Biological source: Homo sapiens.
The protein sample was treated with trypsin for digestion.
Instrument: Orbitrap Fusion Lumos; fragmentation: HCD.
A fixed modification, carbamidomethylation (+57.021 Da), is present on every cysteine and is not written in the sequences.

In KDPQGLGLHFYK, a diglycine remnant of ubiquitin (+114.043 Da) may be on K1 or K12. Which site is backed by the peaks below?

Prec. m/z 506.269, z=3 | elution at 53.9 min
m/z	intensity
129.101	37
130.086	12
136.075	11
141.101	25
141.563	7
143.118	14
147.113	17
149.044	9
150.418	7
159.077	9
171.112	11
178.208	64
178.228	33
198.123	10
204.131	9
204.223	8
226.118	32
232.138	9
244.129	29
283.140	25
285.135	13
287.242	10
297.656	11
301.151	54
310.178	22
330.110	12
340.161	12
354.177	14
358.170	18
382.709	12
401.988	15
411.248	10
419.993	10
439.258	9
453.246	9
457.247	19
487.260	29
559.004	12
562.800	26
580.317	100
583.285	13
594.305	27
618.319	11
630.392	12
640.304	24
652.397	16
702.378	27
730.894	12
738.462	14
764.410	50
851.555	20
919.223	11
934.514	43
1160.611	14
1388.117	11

Result: site K1, K[GG]DPQGLGLHFYK. The ions y10^2 at 580.317, y6 at 764.410 and y8 at 934.514 fit K1 and not K12.

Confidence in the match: 0.99
Peak identities: 129.101 is y1-H2O; 130.086 is y1-NH3; 136.075 is immonium Y; 147.113 is y1; 283.140 is b4-H2O^2; 297.656 is y4^2; 310.178 is y2; 340.161 is b2-H2O; 358.170 is b2; 382.709 is y6^2; 453.246 is b8-H2O^2; 457.247 is y3; 580.317 is y10^2; 583.285 is b4; 594.305 is y4; 640.304 is b5; 764.410 is y6; 934.514 is y8